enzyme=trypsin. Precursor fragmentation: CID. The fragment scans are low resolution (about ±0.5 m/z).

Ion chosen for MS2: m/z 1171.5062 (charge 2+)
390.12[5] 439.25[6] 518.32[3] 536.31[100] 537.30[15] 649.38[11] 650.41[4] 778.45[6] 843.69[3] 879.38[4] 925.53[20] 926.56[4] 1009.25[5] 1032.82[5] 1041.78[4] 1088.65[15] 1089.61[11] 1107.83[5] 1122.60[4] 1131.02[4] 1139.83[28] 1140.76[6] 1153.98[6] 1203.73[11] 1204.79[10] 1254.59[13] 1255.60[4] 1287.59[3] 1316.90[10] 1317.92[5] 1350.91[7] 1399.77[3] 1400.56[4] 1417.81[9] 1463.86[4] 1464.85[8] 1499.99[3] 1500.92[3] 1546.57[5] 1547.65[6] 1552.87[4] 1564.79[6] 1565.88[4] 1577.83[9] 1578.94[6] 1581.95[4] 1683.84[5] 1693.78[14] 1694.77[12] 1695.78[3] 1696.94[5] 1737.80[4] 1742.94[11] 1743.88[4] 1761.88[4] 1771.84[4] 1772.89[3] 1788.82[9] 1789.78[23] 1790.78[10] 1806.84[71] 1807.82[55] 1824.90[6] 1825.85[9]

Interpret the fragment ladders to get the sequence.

Converting the precursor at m/z 1171.5062 (2+) to neutral mass gives 2340.998 Da.

From the C-terminus, the y series, with water plus one proton (19.018) as its origin:
y(n) 439.25: +420.23 = residues left unassigned
y(n) 536.31: +97.06 = P
y(n) 649.38: +113.07 = L/I
y(n) 778.45: +129.07 = E
y(n) 925.53: +147.08 = F
y(n) 1088.65: +163.12 = Y
y(n) 1203.73: +115.08 = D
y(n) 1316.90: +113.17 = L/I
y(n) 1463.86: +146.96 = a mass that would fit F, or M(+15.99)
y(n) 1577.83: +113.97 = N
y(n) 1737.80: +159.97 = C(+57.02)
y(n) 1824.90: +87.10 = S
How far from the last y ion to MH+? 517.11 = residues left unassigned

b ladder (N-terminus first), start = proton (1.007):
b(n) 518.32: +517.31 = residues left unassigned
b(n) 879.38: +361.06 = residues left unassigned
b(n) 1254.59: +375.21 = residues left unassigned
b(n) 1417.81: +163.22 = Y
b(n) 1564.79: +146.98 = F
b(n) 1693.78: +128.99 = E
b(n) 1806.84: +113.06 = L/I

Putting the steps together: (517.31 Da)SC(cam)N(146.96 Da)LDYFELP(420.23 Da). This is not a full sequence. Any L could be I.

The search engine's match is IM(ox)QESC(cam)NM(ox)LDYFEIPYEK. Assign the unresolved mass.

Gap 517.31 -> IM(ox)QE (517.221)
Gap 146.96 -> M(ox) (147.035)
Gap 420.23 -> YEK (420.201)
The whole peptide comes to 2340.995 Da, against 2340.998 measured.

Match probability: 0.99
Peak identities:
- y3, 439.25
- b4, 518.32
- y4, 536.31
- y4 isotope, 537.30
- y5, 649.38
- y5 isotope, 650.41
- y6, 778.45
- b7, 879.38
- y7, 925.53
- y7 isotope, 926.56
- y16 2+, 1041.78
- y8, 1088.65
- y8 isotope, 1089.61
- b9-NH3, 1122.60
- y9, 1203.73
- y9 isotope, 1204.79
- b10, 1254.59
- b10 isotope, 1255.60
- y10, 1316.90
- y10 isotope, 1317.92
- b11-H2O, 1399.77
- b11-NH3, 1400.56
- b11, 1417.81
- y11, 1463.86
- b12-NH3, 1547.65
- b12, 1564.79
- b12 isotope, 1565.88
- y12, 1577.83
- y12 isotope, 1578.94
- b13, 1693.78
- b13 isotope, 1694.77
- y13, 1737.80
- b14-H2O, 1788.82
- b14-NH3, 1789.78
- b14-NH3 isotope, 1790.78
- b14, 1806.84
- b14 isotope, 1807.82
- y14, 1824.90
- y14 isotope, 1825.85